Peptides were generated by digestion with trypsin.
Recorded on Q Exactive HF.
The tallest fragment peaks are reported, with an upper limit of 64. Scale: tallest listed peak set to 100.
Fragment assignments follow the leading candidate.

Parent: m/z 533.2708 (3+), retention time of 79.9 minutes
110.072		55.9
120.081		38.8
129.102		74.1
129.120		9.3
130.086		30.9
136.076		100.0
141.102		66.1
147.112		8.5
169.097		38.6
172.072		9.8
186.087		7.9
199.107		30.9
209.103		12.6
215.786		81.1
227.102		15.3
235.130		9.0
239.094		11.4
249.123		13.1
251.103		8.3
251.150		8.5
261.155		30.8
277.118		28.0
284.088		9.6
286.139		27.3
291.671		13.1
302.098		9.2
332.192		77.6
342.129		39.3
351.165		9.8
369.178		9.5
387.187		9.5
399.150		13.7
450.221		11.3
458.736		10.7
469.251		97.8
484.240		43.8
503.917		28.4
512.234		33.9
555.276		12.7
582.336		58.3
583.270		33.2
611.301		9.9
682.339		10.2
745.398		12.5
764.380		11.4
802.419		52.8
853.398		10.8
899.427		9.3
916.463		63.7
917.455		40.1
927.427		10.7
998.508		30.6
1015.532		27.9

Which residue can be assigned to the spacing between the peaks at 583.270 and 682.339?
Between the peaks lies a gap of 99.069, matching valine (V), for which the residue mass is 99.068.

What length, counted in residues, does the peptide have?
The peptide is 16 residues long.

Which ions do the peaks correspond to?
147.112 y1 +K
261.155 y3 +GG
332.192 y4 +A
469.251 y5 +H
235.130 y5^2+
582.336 y6 +I
291.671 y6^2+
745.398 y7 +Y
802.419 y8 +G
916.463 y9 +N
458.736 y9^2+
1015.532 y10 +V
169.097 b2 +AP
583.270 b6
682.339 b7 +V
853.398 b9 +NG
129.102 y1-18
130.086 y1-17
450.221 y9-17^2+
998.508 y10-17
141.102 a2
555.276 a6
172.072 int NG
186.087 int AGG
199.107 int PE-28
209.103 int HA
227.102 int PE
251.150 int IH
284.088 int EN(deam)G-18
286.139 int N(deam)GI
302.098 int EN(deam)G
342.129 int PEN(deam)
399.150 int PEN(deam)G
512.234 int PEN(deam)GI
611.301 int PEN(deam)GIV
110.072 imm H
136.076 imm Y

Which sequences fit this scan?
{"APEN(deam)GIVNGYIHAGGK": "95%"}

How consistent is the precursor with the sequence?
Theoretical m/z 533.2705; mass error +0.6 ppm.

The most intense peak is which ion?
The peak at m/z 136.076 belongs to imm Y, i.e. the immonium ion of tyrosine.

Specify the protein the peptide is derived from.
Elongation factor Ts (tsf, B9L8B2, Nautilia profundicola), residues 148 to 163.